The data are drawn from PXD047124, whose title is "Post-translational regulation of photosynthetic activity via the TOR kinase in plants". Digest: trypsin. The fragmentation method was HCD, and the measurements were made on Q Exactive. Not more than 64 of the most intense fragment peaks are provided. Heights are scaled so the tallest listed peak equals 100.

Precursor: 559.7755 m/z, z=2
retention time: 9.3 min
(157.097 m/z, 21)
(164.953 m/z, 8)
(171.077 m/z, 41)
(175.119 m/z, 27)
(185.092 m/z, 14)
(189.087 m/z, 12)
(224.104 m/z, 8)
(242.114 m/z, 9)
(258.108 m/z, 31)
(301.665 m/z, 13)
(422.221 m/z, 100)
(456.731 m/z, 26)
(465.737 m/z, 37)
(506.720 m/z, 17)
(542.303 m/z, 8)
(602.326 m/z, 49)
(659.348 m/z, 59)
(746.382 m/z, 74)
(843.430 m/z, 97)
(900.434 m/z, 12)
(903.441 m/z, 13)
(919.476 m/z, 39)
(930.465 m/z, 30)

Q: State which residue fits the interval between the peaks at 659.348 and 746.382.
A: The two peaks differ by 87.034; this matches serine (S), residue mass 87.032.

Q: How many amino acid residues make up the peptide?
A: Peptide length = 12 residues.

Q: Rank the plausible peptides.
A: STSPSGPGATTR
Est. probability: 99%

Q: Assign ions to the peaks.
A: 157.097 = int. SP-CO, 171.077 = b2-H2O, 175.119 = y1, 185.092 = int. SP, 189.087 = b2, 224.104 = int. PSG-H2O, 242.114 = int. PSG, 258.108 = b3-H2O, 301.665 = y6++, 422.221 = y9++, 456.731 = y10-H2O++, 465.737 = y10++, 602.326 = y6, 659.348 = y7, 746.382 = y8, 843.430 = y9, 930.465 = y10

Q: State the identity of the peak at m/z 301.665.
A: The annotation at m/z 301.665 is y6++, which stands for the last 6 residues (PGATTR), charge 2+.

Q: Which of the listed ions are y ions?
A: y1, y6, y7, y8, y9 and y10.

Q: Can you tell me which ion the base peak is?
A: The identity of the m/z 422.221 peak is y9++: the last 9 residues (PSGPGATTR), charge 2+.